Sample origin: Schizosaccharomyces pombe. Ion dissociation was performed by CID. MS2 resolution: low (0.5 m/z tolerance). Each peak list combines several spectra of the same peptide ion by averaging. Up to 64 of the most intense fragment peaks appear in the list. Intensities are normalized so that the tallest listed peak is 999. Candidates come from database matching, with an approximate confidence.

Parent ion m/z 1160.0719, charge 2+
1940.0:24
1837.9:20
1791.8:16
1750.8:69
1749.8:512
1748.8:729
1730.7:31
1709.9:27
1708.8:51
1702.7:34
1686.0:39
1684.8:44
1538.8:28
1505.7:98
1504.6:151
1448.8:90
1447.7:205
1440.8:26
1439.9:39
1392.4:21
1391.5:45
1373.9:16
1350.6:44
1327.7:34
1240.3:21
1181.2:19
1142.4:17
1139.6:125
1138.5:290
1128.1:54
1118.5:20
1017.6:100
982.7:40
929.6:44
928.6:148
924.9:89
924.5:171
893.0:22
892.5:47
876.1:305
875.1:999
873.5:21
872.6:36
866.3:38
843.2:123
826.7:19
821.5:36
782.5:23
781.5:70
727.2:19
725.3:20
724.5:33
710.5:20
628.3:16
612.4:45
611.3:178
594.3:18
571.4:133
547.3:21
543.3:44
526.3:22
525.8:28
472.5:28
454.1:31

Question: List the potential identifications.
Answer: VWADVPM[Oxidation]GPPDPIFGITEAYK
How sure: high, 99%

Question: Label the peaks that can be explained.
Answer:
454.1: b4-H2O
543.3: a5
571.4: b5
611.3: y5
612.4: y5 M+1
781.5: y7
782.5: y7 M+1
872.6: b8
873.5: b8 M+1
875.1: y16++
924.5: y17++
928.6: y8
929.6: y8 M+1
1017.6: y19++
1138.5: y10
1139.6: y10 M+1
1350.6: y12
1391.5: b13
1392.4: b13 M+1
1447.7: y13
1448.8: y13 M+1
1504.6: y14
1505.7: y14 M+1
1538.8: b14
1708.8: b16
1709.9: b16 M+1
1730.7: y16-H2O
1748.8: y16
1749.8: y16 M+1
1791.8: b17-H2O

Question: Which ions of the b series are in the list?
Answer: b5, b8, b13, b14 and b16.

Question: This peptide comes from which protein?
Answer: Aspartate aminotransferase, mitochondrial (SPBC725.01, O94320), residues 39 to 59.